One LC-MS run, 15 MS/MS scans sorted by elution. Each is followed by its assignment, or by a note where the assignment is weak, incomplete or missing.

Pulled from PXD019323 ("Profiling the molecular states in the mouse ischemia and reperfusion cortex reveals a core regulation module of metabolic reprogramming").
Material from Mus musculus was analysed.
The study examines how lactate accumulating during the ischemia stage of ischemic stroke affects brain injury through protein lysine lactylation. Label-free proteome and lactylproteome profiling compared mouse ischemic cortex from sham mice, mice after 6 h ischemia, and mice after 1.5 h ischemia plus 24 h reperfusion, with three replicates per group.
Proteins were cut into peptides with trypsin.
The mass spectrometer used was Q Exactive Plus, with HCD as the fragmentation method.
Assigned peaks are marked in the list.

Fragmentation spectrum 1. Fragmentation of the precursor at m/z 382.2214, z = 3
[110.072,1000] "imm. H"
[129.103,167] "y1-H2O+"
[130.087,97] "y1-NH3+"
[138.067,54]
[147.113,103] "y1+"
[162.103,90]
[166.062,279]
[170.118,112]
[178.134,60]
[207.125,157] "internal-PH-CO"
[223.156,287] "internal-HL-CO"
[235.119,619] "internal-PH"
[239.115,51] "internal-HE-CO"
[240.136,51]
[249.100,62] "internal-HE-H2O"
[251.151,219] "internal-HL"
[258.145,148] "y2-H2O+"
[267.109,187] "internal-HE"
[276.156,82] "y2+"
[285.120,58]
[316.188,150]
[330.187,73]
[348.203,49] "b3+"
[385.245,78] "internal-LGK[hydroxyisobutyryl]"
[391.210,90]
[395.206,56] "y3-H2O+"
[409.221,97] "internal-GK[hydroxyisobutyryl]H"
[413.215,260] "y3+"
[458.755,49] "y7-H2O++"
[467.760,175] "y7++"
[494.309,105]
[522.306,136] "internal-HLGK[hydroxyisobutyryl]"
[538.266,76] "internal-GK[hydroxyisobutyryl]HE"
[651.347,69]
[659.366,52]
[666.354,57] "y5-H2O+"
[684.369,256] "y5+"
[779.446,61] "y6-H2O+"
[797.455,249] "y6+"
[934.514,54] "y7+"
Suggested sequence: LPHLGK[hydroxyisobutyryl]HEK - very likely, 85%
Formula: C52H85N15O14 | Precursor mass error: +2.0 ppm | Share of listed intensity explained: 80% | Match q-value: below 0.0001 | From protein: Creatine kinase B-type (Ckb, Q04447) | Position in protein: 299-307

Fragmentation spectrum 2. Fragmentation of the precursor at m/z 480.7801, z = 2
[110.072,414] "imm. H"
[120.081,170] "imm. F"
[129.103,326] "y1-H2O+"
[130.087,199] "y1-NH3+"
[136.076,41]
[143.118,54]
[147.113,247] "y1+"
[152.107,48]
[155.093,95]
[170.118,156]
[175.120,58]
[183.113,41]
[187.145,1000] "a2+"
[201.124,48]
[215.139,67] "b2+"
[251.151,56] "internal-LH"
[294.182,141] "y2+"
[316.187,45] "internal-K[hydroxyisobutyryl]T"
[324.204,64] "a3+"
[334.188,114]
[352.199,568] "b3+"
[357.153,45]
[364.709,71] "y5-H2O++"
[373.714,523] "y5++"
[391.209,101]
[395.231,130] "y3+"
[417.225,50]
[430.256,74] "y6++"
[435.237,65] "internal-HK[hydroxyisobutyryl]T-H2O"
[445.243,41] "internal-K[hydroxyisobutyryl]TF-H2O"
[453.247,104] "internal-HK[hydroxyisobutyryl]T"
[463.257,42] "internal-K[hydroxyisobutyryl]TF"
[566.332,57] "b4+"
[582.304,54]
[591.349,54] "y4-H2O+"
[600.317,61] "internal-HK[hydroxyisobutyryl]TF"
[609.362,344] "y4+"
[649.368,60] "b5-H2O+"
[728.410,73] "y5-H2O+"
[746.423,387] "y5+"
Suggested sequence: TLHK[hydroxyisobutyryl]TFK - very likely, 90%
Formula: C45H73N11O12 | Precursor mass error: +1.7 ppm | Share of listed intensity explained: 86% | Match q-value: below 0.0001 | From protein: Lupus La protein homolog (Ssb, P32067) | Position in protein: 145-151

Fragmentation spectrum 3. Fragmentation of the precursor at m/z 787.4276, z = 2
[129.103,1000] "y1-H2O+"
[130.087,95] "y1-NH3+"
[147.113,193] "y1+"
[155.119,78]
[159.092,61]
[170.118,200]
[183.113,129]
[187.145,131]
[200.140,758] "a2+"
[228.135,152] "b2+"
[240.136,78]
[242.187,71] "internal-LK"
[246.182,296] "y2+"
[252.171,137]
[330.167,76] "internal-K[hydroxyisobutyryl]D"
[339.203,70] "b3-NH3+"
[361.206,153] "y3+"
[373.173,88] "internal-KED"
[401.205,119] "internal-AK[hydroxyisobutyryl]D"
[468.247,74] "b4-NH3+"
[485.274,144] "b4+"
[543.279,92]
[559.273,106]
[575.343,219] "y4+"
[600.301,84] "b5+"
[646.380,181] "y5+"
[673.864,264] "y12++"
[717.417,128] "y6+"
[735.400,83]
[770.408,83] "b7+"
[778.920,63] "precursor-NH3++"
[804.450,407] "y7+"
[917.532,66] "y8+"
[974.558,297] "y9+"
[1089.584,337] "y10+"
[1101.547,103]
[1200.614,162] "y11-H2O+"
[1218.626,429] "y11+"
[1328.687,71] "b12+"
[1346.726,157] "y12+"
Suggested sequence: NLKEDGISAAK[hydroxyisobutyryl]DVK - very likely, 90%
Formula: C67H116N18O25 | Precursor mass error: +3.0 ppm | Share of listed intensity explained: 84% | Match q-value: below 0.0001 | From protein: Guanine nucleotide-binding protein G(o) subunit alpha (Gnao1, P18872) | Position in protein: 22-35

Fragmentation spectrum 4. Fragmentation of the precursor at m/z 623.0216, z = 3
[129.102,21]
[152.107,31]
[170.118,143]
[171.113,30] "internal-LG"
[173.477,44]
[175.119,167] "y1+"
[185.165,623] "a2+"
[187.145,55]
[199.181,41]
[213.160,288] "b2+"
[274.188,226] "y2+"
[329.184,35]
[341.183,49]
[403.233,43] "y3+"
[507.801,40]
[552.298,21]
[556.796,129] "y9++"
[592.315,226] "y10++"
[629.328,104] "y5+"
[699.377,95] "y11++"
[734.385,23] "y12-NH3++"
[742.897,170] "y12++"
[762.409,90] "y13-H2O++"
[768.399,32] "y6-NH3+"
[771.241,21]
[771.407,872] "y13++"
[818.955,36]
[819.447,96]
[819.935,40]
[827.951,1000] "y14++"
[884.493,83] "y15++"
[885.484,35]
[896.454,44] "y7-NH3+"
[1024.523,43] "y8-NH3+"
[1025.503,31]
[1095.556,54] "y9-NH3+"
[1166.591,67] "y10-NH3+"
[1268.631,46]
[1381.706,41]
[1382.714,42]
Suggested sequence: VILGSK[hydroxyisobutyryl]AAQQRPEEVR - very likely, 90%
Formula: C80H139N25O26 | Precursor mass error: +5.7 ppm | Share of listed intensity explained: 84% | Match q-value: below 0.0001

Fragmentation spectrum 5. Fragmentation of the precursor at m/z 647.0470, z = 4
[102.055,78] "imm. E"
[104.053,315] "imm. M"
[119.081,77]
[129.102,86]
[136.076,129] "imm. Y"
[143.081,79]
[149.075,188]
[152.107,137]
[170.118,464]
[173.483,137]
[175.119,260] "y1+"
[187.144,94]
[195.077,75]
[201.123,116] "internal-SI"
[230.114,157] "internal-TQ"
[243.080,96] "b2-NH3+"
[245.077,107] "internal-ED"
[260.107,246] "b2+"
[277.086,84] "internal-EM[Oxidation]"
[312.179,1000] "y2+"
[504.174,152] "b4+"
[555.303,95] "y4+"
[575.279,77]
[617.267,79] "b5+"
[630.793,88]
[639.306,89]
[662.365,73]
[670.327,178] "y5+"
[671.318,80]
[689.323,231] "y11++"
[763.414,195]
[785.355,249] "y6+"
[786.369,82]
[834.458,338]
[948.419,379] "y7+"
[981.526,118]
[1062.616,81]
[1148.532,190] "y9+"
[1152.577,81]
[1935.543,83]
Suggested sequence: MQEDIEM[Oxidation]TK[hydroxyisobutyryl]TQSIYDDKN[Deamidated]HR - toss-up, 40%

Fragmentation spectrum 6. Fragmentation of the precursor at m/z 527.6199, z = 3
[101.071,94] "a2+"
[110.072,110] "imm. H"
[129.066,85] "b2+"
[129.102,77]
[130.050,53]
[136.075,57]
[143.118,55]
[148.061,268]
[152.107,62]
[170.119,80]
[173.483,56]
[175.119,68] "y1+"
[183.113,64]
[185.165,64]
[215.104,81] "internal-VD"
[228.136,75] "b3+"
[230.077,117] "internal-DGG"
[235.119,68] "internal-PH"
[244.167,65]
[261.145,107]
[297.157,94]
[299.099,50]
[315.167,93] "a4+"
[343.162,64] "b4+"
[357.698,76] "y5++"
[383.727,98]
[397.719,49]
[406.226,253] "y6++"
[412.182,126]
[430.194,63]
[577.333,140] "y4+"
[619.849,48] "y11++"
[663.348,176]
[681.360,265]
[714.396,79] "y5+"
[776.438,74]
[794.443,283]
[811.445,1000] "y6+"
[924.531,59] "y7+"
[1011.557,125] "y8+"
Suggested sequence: GAVDGGLSIPHSTK[hydroxyisobutyryl]R - very likely, 85%
Formula: C67H113N21O23 | Precursor mass error: +3.8 ppm | Share of listed intensity explained: 54% | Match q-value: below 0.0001 | From protein: Large ribosomal subunit protein uL18 (Rpl5, P47962) | Position in protein: 165-179

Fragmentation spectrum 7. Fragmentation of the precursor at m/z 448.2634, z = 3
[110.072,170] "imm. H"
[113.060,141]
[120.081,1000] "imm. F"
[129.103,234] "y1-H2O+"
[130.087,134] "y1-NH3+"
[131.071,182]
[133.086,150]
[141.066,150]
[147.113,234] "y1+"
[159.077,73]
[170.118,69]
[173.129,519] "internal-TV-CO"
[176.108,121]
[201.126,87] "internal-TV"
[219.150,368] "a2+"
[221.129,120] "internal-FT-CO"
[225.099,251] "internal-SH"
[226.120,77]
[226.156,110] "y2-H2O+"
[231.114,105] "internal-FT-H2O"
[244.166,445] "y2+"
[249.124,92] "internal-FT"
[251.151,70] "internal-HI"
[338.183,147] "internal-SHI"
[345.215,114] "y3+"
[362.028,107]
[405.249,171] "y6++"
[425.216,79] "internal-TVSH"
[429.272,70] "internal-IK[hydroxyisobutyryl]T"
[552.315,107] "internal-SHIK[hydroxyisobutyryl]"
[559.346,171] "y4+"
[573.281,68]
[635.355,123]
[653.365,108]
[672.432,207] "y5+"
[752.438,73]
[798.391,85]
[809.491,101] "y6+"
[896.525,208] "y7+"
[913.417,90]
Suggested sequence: VFTVSHIK[hydroxyisobutyryl]TPK - very likely, 90%
Formula: C63H103N15O17 | Precursor mass error: +2.0 ppm | Share of listed intensity explained: 77% | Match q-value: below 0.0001 | From protein: Synaptic vesicle glycoprotein 2B (Sv2b, Q8BG39) | Position in protein: 334-344

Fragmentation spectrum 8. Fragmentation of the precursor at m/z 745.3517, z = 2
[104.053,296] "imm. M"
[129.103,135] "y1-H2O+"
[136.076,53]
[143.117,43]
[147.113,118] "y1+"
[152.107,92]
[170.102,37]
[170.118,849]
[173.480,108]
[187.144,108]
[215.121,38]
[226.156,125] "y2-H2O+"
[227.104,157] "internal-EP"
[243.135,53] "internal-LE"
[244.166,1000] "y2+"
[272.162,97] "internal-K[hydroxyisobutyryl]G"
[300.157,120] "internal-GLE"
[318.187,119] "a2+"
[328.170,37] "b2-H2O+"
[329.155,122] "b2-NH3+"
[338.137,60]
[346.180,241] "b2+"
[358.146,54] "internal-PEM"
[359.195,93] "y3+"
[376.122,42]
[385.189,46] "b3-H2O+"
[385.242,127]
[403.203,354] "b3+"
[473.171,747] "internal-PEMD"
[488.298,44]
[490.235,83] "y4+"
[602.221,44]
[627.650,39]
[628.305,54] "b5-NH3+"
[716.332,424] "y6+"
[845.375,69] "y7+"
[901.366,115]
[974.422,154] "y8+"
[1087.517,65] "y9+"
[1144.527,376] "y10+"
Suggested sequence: MK[hydroxyisobutyryl]GLEEPEMDPK - very likely, 90%
Formula: C63H104N14O23S2 | Precursor mass error: +3.2 ppm | Share of listed intensity explained: 74% | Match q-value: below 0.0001 | From protein: Heterogeneous nuclear ribonucleoprotein U-like protein 2 (Hnrnpul2, Q00PI9) | Position in protein: 493-504

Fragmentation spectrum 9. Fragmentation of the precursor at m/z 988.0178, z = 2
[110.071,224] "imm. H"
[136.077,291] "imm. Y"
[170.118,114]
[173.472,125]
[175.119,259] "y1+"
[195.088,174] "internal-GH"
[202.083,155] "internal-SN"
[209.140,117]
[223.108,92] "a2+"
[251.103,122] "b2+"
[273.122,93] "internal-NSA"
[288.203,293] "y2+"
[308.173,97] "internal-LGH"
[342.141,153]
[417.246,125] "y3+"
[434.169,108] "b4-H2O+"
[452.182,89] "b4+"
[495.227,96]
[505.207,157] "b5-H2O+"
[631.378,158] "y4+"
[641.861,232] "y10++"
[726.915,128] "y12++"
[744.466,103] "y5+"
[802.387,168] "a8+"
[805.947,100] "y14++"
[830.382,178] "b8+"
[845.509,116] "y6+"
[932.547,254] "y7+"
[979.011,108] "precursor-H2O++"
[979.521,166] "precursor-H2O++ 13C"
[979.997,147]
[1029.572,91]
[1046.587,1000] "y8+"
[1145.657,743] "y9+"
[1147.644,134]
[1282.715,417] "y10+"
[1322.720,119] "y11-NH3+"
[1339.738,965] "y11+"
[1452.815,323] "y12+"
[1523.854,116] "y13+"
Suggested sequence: YSNSALGHVNSTIK[hydroxyisobutyryl]ELR - very likely, 90%
Formula: C85H139N25O29 | Precursor mass error: +2.0 ppm | Share of listed intensity explained: 89% | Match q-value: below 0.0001 | From protein: Reticulon-4 (Rtn4, Q99P72) | Position in protein: 1061-1077

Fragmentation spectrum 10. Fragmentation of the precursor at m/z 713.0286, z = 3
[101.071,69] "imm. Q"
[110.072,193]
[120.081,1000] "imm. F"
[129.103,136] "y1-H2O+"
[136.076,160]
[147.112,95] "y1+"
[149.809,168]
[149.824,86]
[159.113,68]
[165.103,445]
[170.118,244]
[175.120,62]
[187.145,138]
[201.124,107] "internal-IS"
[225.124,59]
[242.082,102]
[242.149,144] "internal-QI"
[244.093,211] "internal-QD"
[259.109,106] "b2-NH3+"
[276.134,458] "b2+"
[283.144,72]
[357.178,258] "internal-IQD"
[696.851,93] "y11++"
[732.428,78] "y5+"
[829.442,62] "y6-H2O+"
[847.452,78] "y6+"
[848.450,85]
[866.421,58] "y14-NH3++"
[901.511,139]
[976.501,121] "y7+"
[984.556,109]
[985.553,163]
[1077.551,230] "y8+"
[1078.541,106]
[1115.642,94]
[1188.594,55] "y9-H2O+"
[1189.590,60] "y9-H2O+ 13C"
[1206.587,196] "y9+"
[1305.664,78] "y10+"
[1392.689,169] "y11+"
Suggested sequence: FQIQDISVETEDNK[hydroxyisobutyryl]EKK - toss-up, 50%; else FQIQDISVETEDNKEK[hydroxyisobutyryl]K - toss-up, 40%
The fragments leave the site open.

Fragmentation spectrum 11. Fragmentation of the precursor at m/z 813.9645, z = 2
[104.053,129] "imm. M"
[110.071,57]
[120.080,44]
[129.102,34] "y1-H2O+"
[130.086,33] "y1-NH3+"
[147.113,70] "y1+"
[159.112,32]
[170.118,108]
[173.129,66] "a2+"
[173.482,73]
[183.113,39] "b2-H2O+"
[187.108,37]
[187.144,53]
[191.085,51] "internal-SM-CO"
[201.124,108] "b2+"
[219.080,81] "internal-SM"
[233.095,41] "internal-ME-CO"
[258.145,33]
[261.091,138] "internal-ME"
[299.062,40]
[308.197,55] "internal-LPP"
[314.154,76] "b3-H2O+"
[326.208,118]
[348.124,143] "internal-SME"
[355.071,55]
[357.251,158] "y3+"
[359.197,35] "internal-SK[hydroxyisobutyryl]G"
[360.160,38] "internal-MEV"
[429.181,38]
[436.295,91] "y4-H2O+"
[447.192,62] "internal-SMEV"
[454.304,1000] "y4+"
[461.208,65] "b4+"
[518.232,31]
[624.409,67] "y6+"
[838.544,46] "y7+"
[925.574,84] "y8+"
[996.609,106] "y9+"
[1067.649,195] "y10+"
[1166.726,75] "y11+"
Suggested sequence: ISMEVAASK[hydroxyisobutyryl]GLPPLK - very likely, 90%
Formula: C73H127N17O22S | Precursor mass error: +5.0 ppm | Share of listed intensity explained: 81% | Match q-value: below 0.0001 | From protein: 1-acyl-sn-glycerol-3-phosphate acyltransferase gamma (Agpat3, Q9D517) | Position in protein: 187-201

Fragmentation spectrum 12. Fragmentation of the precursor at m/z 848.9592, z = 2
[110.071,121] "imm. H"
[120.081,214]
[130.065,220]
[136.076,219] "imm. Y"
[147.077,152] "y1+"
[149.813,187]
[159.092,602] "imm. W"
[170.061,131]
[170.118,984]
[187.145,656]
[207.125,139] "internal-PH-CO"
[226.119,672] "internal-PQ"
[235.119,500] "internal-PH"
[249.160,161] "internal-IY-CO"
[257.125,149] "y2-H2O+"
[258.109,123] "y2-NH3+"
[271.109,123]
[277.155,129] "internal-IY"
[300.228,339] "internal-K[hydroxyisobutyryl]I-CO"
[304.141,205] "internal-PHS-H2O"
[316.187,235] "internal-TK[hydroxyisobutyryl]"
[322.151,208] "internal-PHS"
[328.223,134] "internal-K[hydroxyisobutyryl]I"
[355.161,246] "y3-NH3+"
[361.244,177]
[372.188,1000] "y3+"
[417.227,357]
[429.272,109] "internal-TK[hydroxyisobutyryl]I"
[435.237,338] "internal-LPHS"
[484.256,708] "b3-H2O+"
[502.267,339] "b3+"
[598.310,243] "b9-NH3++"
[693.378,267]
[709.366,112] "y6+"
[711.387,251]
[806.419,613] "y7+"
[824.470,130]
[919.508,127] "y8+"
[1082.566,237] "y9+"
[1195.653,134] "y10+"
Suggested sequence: WTK[hydroxyisobutyryl]IYLPHSLPQQ - very likely, 90%
Formula: C81H121N19O21 | Precursor mass error: +3.2 ppm | Share of listed intensity explained: 69% | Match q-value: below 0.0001

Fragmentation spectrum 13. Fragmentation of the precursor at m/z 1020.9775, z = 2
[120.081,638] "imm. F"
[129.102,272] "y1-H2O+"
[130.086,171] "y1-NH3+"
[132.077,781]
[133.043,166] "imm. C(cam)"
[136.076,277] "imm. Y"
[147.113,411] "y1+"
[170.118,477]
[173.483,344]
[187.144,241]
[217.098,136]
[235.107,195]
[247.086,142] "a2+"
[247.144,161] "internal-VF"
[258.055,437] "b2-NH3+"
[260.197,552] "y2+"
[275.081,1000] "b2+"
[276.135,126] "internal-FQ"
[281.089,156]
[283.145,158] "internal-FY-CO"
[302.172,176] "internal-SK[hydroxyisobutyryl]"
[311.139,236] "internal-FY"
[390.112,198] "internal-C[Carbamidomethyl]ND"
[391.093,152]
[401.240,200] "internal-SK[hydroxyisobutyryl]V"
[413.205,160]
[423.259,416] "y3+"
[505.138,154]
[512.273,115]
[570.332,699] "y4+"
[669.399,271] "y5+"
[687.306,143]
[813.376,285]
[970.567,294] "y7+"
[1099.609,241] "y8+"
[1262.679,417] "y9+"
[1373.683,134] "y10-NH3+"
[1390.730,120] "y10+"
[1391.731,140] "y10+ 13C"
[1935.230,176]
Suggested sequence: NC[Carbamidomethyl]NDFQYESK[hydroxyisobutyryl]VFYLK - very likely, 90%
Formula: C93H133N21O29S | Precursor mass error: +5.2 ppm | Share of listed intensity explained: 70% | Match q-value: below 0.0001 | From protein: 14-3-3 protein eta (Ywhah, P68510) | Position in protein: 111-125

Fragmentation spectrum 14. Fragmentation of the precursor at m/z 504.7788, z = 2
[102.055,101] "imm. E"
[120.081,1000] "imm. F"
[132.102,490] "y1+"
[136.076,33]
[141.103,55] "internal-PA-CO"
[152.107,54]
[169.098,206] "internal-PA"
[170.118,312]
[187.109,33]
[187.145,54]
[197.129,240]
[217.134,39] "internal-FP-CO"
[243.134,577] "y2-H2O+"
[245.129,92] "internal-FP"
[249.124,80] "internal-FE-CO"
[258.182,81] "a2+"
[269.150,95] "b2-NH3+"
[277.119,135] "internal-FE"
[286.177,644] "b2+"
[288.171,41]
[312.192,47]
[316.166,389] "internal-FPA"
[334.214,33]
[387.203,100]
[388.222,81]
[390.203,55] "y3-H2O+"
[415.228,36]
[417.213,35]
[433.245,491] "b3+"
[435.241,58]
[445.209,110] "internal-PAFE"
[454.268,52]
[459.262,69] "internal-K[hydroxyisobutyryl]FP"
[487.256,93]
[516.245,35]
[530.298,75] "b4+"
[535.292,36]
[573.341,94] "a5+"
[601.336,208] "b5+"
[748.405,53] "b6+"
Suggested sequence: AK[hydroxyisobutyryl]FPAFEL - very likely, 85%
Formula: C50H73N9O13 | Precursor mass error: +10.2 ppm | Share of listed intensity explained: 79% | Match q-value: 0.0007 | From protein: Glutathione S-transferase LANCL1 (Lancl1, O89112) | Position in protein: 392-399

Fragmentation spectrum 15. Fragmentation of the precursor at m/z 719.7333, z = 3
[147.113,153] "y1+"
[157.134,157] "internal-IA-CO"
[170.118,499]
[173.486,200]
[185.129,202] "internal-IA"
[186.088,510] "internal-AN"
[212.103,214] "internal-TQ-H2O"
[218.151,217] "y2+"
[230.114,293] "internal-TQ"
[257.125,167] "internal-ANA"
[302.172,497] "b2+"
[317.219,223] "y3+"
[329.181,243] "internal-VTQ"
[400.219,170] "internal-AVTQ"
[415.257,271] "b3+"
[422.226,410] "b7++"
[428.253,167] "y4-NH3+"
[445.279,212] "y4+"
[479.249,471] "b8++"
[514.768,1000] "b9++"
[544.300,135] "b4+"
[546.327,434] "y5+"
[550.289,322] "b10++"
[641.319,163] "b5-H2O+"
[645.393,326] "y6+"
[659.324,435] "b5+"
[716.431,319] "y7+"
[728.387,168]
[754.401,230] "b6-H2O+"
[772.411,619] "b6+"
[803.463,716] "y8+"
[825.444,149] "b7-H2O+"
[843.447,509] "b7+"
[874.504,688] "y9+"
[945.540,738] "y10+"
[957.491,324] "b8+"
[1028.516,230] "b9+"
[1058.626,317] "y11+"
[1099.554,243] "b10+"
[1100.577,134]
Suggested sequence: SK[hydroxyisobutyryl]LEDIANAALAASAVTQVAK - likely, 80%